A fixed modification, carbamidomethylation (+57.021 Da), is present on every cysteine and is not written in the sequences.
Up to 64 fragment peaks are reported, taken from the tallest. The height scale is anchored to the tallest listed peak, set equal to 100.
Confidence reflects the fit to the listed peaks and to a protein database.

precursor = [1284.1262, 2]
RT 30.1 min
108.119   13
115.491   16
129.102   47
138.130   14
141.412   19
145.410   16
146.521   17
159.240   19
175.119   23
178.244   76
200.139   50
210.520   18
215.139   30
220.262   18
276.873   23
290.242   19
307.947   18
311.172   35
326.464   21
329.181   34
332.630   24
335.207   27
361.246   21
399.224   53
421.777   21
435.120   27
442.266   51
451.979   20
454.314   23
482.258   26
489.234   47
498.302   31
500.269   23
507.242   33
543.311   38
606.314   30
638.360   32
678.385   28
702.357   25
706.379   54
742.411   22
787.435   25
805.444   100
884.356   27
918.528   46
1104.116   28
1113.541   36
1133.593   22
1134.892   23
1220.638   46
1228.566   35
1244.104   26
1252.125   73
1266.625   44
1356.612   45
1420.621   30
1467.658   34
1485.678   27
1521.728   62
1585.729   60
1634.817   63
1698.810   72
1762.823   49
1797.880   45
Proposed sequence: AKELTYVLTQQDM(ox)AEQGM(ox)HTIK
Confidence: 99%
Close rivals: n/a
Mass error: -1.1 ppm
Share of listed intensity explained: 50%
Backbone bonds with an ion: 11 of 21
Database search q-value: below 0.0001
Source protein: 2,3-bisphosphoglycerate-independent phosphoglycerate mutase (gpmI, A0A2D3NC18)
Position in protein: 259-280
Species: Prevotella intermedia
Ion assignments: 129.10 is y1-H2O, 200.14 is b2, 311.17 is b3-H2O, 329.18 is b3, 361.25 is y3, 442.27 is b4, 498.30 is y4, 507.24 is internal ELTY, 543.31 is b5, 638.36 is y6-CH4SO, 678.39 is a6, 702.36 is y6, 706.38 is b6, 787.44 is b7-H2O, 805.44 is b7, 918.53 is b8, 1113.54 is y10-CH4SO, 1228.57 is y11-CH4SO, 1252.13 is precursor-CH4SO++, 1356.61 is y12-CH4SO, 1420.62 is y12, 1585.73 is y14-CH4SO, 1698.81 is y15-CH4SO, 1762.82 is y15, 1797.88 is y16-CH4SO

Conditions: Taxonomy: Prevotella intermedia ATCC 25611 = DSM 20706. Recorded for this sample: strain: ATCC 25611; medium: brain-heart infusion and tryptic soy broth with hemin, vitamin K and cysteine; time: 24 h growth. The protease used was trypsin. Spectra from Orbitrap Fusion Lumos.